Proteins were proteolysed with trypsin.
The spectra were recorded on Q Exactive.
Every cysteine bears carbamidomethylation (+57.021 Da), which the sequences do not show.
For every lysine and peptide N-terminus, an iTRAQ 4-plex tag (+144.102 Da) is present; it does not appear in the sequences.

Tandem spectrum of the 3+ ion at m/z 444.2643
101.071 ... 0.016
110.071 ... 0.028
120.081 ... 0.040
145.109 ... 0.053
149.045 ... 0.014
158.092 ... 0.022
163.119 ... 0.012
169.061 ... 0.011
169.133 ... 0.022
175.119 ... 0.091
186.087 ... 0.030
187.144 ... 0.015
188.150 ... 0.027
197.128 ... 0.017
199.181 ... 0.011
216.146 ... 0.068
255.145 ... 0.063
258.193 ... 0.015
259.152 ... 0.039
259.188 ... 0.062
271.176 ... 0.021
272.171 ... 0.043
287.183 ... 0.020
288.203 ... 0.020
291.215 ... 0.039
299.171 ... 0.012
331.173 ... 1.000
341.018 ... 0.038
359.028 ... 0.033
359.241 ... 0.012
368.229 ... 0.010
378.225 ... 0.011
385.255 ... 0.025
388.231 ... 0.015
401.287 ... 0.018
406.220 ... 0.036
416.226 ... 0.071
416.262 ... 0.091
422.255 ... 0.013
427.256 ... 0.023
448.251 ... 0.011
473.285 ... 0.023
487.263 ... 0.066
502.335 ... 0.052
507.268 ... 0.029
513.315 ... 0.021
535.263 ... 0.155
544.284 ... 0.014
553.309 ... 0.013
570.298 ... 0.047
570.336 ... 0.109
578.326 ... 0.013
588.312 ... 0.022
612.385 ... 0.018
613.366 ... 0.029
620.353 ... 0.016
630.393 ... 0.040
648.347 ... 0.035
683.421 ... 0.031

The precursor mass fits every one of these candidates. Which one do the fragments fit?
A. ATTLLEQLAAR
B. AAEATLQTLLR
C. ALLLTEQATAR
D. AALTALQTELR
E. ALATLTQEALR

The peptide is AAEATLQTLLR (B). The matched b and y ions number 2 for A, 10 for B, 2 for C, 4 for D and 4 for E.

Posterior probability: 99%
Labelled peaks: imm(Q) (101.07), intact tag (145.11), y1-NH3 (158.09), y1 (175.12), a1 (188.15), b1 (216.15), a2 (259.19), y2-NH3 (271.18), b2 (287.18), y2 (288.20), a3 (388.23), y3 (401.29), b3 (416.23), b4 (487.26), y4 (502.34), b5-H2O (570.30), b5 (588.31), y5-H2O (612.39), y5-NH3 (613.37), y5 (630.39)